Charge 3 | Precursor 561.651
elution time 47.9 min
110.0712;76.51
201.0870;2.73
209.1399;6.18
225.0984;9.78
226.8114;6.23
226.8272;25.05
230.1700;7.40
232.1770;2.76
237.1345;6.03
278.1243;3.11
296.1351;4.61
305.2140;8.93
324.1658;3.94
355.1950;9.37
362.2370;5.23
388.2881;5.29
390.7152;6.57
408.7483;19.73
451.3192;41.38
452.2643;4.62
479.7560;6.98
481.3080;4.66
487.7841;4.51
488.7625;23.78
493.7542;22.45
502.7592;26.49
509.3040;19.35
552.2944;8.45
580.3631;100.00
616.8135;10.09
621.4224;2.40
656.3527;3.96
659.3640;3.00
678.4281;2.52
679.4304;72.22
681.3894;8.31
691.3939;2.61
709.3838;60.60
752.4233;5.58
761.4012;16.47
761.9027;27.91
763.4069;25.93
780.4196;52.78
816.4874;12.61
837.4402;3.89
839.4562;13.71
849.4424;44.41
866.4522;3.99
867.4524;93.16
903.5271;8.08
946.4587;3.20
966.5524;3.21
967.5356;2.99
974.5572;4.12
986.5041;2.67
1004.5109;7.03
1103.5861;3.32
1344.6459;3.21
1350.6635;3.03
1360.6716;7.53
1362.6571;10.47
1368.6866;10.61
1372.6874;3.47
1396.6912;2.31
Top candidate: [TMTpro]-GFAEASHVEK[TMTpro] (firm, 99%)
Calculated mass: 1681.9285 Da | Intensity explained: 77% | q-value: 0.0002 | Source protein: Single-stranded-DNA-specific exonuclease RecJ (recJ, Q6MKZ4) | Organism: Bdellovibrio bacteriovorus | Neutral mass: 1681.931 Da
Interpreted peaks: Imm-H 110.0712; int(AE) 201.0870; int(HV-CO) 209.1399; int(SH) 225.0984; int(HV) 237.1345; int(ASH-H2O) 278.1243; int(ASH) 296.1351; cleaved tag 305.2140; int(SHV) 324.1658; b1 362.2370; y4++ 408.7483; y1 451.3192; y5++ 452.2643; a2 481.3080; y6++ 487.7841; b7-H2O++ 493.7542; b7++ 502.7592; b2 509.3040; b8++ 552.2944; y2 580.3631; b9++ 616.8135; y3 679.4304; a4 681.3894; b4 709.3838; a5 752.4233; b5 780.4196; y4 816.4874; a6 839.4562; b6-H2O 849.4424; b6 867.4524; y5 903.5271; y6 974.5572; b7-H2O 986.5041; b7 1004.5109; b8 1103.5861

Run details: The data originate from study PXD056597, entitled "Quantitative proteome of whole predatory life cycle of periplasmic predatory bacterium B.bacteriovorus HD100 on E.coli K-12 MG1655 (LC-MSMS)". Species sampled: Bdellovibrio bacteriovorus HD100. The sample: strain: HD100 and K-12 MG1655; material: cell pellet; genotype: wild type; medium: Ca/HEPES buffer. Protease used: trypsin. Spectrometer: Orbitrap Fusion Lumos.